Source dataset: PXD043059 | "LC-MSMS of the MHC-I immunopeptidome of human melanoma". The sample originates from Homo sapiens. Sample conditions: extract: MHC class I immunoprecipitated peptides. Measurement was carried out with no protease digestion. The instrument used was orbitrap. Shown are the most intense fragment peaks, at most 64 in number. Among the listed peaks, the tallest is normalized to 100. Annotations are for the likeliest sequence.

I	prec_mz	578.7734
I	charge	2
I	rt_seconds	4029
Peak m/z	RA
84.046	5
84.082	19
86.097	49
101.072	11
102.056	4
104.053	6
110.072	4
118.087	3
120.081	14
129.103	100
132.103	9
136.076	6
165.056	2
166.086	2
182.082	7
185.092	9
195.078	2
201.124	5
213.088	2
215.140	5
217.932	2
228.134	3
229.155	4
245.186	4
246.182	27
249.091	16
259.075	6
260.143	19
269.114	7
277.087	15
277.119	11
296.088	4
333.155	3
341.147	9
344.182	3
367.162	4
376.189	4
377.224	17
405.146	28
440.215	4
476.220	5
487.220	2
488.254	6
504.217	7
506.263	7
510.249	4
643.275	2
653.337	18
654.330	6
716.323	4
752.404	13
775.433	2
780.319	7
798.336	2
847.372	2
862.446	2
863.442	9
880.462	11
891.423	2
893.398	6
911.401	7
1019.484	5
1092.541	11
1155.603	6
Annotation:
- y1 +V, 118.087
- y2 +K, 246.182
- y3 +M, 377.224
- y4 +E, 506.263
- y5 +F, 653.337
- y6 +V, 752.404
- y7 +Q, 880.462
- b2 +M(+15.99)E, 277.087
- b3 +Q, 405.146
- b4 +V, 504.217
- b6 +FE, 780.319
- y2-NH3, 229.155
- y4-H2O, 488.254
- y7-H2O, 862.446
- y7-NH3, 863.442
- b2-CH4SO, 213.088
- b2-H2O, 259.075
- b3-CH4SO, 341.147
- b4-CH4SO, 440.215
- b6-CH4SO, 716.323
- b7-CH4SO, 847.372
- a2, 249.091
- a4, 476.220
- int(VFE), 376.189
- imm. E-H2O, 84.046
- imm. K-NH3, 84.082
- imm. Q, 101.072
- imm. E, 102.056
- imm. M, 104.053
- imm. F, 120.081
Candidate peptides:
1. M(+15.99)EQVFEMKV (near certain)
PTMs: oxidation on M1 | Molecular formula: C50H81N11O16S2 | Intensity explained: 47% | Cleavages seen: 7 of 8 | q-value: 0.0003 | Observed mass: 1155.532 Da | Order taken from the database: M1-E2